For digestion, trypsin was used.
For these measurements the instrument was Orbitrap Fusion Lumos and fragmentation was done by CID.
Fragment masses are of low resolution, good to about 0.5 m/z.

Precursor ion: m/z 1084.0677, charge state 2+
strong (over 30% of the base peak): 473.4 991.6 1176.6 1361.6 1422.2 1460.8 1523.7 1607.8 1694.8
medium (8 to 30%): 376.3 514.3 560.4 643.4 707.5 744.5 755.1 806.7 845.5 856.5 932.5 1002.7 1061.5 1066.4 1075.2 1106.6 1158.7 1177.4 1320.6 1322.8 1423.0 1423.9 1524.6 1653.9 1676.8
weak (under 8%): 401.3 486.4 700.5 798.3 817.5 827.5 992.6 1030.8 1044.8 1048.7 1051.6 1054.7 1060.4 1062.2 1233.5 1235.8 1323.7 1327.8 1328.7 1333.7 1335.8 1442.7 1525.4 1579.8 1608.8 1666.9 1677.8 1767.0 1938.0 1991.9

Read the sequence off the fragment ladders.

Precursor record: m/z 1084.0677 | charge 2+ | neutral mass 2166.121 Da.

y ladder, read from the C-terminal end, beginning with water plus a proton (19.018):
y1 376.3: +357.3 = K(+229.16)
y2 473.4: +97.1 = P
y3 560.4: +87.0 = S
y4 707.5: +147.1 = F
y5 806.7: +99.2 = V
y7 991.6: +184.9 = possibly A + N, or G + Q (order not shown)
y8 1106.6: +115.0 = D
y9 1235.8: +129.2 = E
y10 1322.8: +87.0 = S
y11 1423.9: +101.1 = T
y13 1653.9: +230.0 = possibly D + D, or E + T, or M + V (order not shown)
y14 1767.0: +113.1 = L/I
From: last y ion; to: whole peptide (MH+); difference: 400.1 = possibly G + N, after taking off the terminal +229.16 (order not shown)

For the b series, read from the N-terminus and start from a proton (1.007):
b2 401.3: +400.3 = possibly G + N, after taking off the terminal +229.16 (order not shown)
b3 514.3: +113.0 = L/I
b4 643.4: +129.1 = E
b5 744.5: +101.1 = T
b6 845.5: +101.0 = T
b7 932.5: +87.0 = S
b8 1061.5: +129.0 = E
b9 1176.6: +115.1 = D
b10 1233.5: +56.9 = G
b11 1361.6: +128.1 = Q
b12 1460.8: +99.2 = V
b13 1607.8: +147.0 = F
b14 1694.8: +87.0 = S
Gap from the last b ion to MH+ - H2O: 454.3 = possibly K(+229.16) + P (order not shown)

Reading, N- to C-terminus: [gap 400.3]LETTSEDGQVFSPK(tmt) (unresolved stretches are given as masses). Each L may be isoleucine.

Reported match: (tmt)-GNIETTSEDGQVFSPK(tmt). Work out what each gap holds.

400.3: (tmt)-GN, 400.227 by calculation
Whole peptide: calculated 2166.121 Da, measured 2166.121.

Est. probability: 0.99
Fragment ions: 376.3: y1, 401.3: b2, 473.4: y2, 486.4: a3, 514.3: b3, 560.4: y3, 643.4: b4, 707.5: y4, 744.5: b5, 806.7: y5, 817.5: a6, 845.5: b6, 932.5: b7, 991.6: y7, 992.6: y7 M+1, 1061.5: b8, 1075.2: parent-H2O++, 1106.6: y8, 1158.7: b9-H2O, 1176.6: b9, 1233.5: b10, 1235.8: y9, 1322.8: y10, 1323.7: y10 M+1, 1333.7: a11, 1361.6: b11, 1423.9: y11, 1442.7: b12-H2O, 1460.8: b12, 1579.8: a13, 1607.8: b13, 1608.8: b13 M+1, 1653.9: y13, 1666.9: a14, 1676.8: b14-H2O, 1694.8: b14, 1767.0: y14